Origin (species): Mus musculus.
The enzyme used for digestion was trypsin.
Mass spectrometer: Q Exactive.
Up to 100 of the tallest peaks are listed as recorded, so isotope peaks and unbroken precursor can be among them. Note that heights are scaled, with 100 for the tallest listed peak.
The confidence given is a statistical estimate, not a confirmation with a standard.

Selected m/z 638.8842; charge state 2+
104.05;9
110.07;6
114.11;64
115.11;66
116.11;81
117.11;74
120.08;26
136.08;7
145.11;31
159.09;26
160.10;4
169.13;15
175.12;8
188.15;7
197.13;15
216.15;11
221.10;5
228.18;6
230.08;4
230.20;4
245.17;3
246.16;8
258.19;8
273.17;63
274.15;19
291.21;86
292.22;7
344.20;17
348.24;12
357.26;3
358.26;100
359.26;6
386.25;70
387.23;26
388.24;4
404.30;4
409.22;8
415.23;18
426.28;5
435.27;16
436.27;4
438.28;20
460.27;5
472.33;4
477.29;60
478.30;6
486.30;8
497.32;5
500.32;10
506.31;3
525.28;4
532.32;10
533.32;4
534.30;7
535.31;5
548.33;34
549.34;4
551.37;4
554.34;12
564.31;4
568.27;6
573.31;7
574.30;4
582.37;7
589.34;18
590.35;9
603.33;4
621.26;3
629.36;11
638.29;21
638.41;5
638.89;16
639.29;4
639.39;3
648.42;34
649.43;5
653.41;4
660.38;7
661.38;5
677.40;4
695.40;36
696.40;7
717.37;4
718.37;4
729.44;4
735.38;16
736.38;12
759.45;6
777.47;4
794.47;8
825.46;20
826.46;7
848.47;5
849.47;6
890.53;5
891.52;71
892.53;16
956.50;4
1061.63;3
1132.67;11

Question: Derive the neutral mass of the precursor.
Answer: 1275.754 Da, i.e. (m/z − 1.00728) × 2.

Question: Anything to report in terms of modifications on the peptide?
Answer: Yes, it carries an iTRAQ 4-plex tag on the N-terminus and an iTRAQ 4-plex tag on K9.

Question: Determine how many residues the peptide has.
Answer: Its length is 9 residues.

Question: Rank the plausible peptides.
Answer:
* (itraq4)-AGIPVFAWK(itraq4) (99%)

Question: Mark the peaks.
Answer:
114.11 reporter
115.11 reporter
116.11 reporter
117.11 reporter
120.08 Imm-F
145.11 cleaved tag
159.09 Imm-W
160.10 Imm-W isotope
169.13 internal-PV-28
188.15 a_1
197.13 internal-PV
216.15 b_1
245.17 a_2
273.17 b_2
291.21 y_1
292.22 y_1 isotope
344.20 internal-PVF
358.26 a_3
359.26 a_3 isotope
386.25 b_3
415.23 internal-PVFA
460.27 y_2-17
477.29 y_2
478.30 y_2 isotope
548.33 y_3
549.34 y_3 isotope
582.37 b_5
638.89 prec^2+
639.39 prec^2+ isotope
695.40 y_4
696.40 y_4 isotope
729.44 b_6
794.47 y_5
891.52 y_6
892.53 y_6 isotope
1061.63 y_8